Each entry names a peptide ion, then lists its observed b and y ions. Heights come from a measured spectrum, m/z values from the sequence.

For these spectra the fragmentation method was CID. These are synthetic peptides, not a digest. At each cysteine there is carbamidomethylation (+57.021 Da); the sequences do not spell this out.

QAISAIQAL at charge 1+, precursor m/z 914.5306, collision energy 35
313.187	9	b3
331.198	4	y3
400.219	6	b4
444.282	6	y4
471.256	36	b5
515.319	3	y5
584.340	56	b6
602.351	16	y6
712.399	44	b7
715.435	12	y7
783.436	100	b8

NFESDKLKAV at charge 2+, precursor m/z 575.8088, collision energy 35
189.123	7	y2
262.119	22	b2
317.218	8	y3
361.161	3	b6^2
391.161	11	b3
430.302	7	y4
445.253	10	y8^2
478.193	3	b4
481.751	18	b8^2
517.269	65	b9^2
518.787	18	y9^2
558.397	100	y5
593.220	6	b5
673.424	6	y6
721.315	4	b6
760.456	22	y7
834.399	16	b7
889.499	35	y8
962.494	20	b8

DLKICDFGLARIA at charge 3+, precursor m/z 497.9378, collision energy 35
203.139	1	y2
229.118	5	b2
272.184	10	y5^2
300.695	11	y6^2
315.668	1	b5^2
357.213	4	b3
359.240	11	y3
373.181	4	b6^2
374.229	6	y7^2
430.277	100	y4
431.743	2	y8^2
446.715	20	b7^2
470.297	19	b4
475.226	14	b8^2
511.758	3	y9^2
531.768	49	b9^2
543.361	16	y5
567.287	12	b10^2
568.300	5	y10^2
600.383	51	y6
630.328	2	b5
632.348	23	y11^2
645.337	17	b11^2
701.879	12	b12^2
745.355	13	b6
747.451	3	y7
892.423	7	b7
949.445	14	b8

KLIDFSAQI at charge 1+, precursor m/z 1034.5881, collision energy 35
355.270	3	b3
470.297	24	b4
565.298	5	y5
617.366	28	b5
680.325	2	y6
704.398	24	b6
775.435	55	b7
793.409	2	y7
903.493	100	b8
906.493	2	y8

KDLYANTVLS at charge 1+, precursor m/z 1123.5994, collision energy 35
520.277	3	b4
591.314	8	b5
604.330	2	y6
705.357	7	b6
806.404	9	b7
880.477	1	y8
905.473	74	b8
1018.557	100	b9

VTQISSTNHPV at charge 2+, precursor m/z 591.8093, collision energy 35
201.123	5	b2
215.139	7	y2
329.182	28	b3
352.198	5	y3
371.180	2	y7^2
442.266	40	b4
466.241	19	y4
484.743	26	b9^2
491.751	93	y9^2
529.298	26	b5
533.270	53	b10^2
542.275	100	y10^2
567.289	21	y5
616.330	7	b6
654.321	40	y6
717.378	9	b7
741.353	93	y7
831.421	9	b8
854.437	44	y8
968.480	12	b9
982.495	19	y9

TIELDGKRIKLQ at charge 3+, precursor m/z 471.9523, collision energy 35
147.076	2	y1
215.139	10	b2
260.160	12	y2
344.182	2	b3
379.208	1	b7^2
393.271	1	y6^2
421.782	7	y7^2
457.266	7	b4
479.296	2	y8^2
535.838	11	y9^2
572.293	1	b5
577.848	3	b10^2
600.359	100	y10^2
629.314	2	b6
634.390	8	b11^2
657.441	4	y5
757.409	1	b7